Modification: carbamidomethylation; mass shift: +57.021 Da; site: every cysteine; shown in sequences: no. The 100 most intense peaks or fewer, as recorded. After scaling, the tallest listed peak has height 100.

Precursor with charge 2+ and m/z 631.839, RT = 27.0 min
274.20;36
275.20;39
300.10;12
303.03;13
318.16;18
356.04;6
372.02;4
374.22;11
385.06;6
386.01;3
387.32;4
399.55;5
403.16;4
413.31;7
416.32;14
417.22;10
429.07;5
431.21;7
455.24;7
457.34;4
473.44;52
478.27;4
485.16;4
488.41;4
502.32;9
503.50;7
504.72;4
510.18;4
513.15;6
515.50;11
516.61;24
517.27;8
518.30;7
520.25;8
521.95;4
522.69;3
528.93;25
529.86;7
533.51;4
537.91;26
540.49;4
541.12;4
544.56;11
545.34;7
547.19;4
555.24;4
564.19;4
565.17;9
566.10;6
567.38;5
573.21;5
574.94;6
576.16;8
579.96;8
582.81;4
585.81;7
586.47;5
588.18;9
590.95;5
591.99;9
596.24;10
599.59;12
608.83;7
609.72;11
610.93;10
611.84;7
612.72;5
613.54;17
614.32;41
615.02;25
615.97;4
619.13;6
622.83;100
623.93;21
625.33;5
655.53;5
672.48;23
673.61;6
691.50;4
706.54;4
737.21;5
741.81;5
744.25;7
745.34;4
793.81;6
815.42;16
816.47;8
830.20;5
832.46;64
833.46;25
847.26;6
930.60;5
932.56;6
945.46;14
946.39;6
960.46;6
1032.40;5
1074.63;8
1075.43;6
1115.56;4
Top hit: STEICQQLKR 0.99
PTMs: only the fixed ones
Formula: C51H91N17O18S
Monoisotopic mass: 1261.6449 Da
Explained intensity: 41%
Fragment matches:
300.10 → b3-H2O
318.16 → b3
413.31 → b4-H2O
416.32 → y3
431.21 → b4
473.44 → y7++
528.93 → y8-H2O++
537.91 → y8++
573.21 → b5-H2O
622.83 → p-H2O++
672.48 → y5
673.61 → y5 M+1
815.42 → y6-NH3
816.47 → y6-NH3 M+1
832.46 → y6
833.46 → y6 M+1
945.46 → y7
946.39 → y7 M+1
960.46 → b8
1074.63 → y8
1075.43 → y8 M+1

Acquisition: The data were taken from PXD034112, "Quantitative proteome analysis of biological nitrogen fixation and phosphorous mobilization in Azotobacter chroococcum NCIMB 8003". Label-free quantitative proteomics of the free-living diazotroph Azotobacter chroococcum grown under nitrogen-fixing (diazotrophic) and/or phosphorus-mobilizing conditions. Cells were sampled at matched growth and consumption rates to compare proteome changes between conditions. The dataset was later reanalysed to test how statistical methods affect functional enrichment. The protease here was trypsin. Fragmentation: CID; instrument: Orbitrap Fusion. Fragment masses are of low resolution, good to about 0.5 m/z.